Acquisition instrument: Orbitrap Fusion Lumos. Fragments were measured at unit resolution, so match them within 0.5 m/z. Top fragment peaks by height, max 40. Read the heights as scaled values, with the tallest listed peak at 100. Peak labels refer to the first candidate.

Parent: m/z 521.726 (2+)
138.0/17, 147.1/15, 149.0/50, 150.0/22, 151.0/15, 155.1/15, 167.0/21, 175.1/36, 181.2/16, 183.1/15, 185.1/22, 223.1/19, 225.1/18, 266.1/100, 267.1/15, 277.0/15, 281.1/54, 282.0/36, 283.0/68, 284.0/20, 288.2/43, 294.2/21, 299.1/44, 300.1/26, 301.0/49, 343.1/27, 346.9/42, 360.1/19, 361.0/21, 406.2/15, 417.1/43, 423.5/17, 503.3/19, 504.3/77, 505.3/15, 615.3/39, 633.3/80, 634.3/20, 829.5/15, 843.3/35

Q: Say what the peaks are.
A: 175.1 is y1, 288.2 is y2, 417.1 is y3, 504.3 is y4, 505.3 is y4 isotope, 633.3 is y5, 634.3 is y5 isotope

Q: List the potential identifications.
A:
1. ES[Phospho]IESEIR, probability 0.99

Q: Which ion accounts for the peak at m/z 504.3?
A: The peak at m/z 504.3 is assigned to y4, which represents the last 4 residues (SEIR), charge 1+.

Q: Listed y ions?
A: y1, y2, y3, y4 and y5.

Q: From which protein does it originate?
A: Transitional endoplasmic reticulum ATPase (Vcp, Q01853), residues 701 to 708.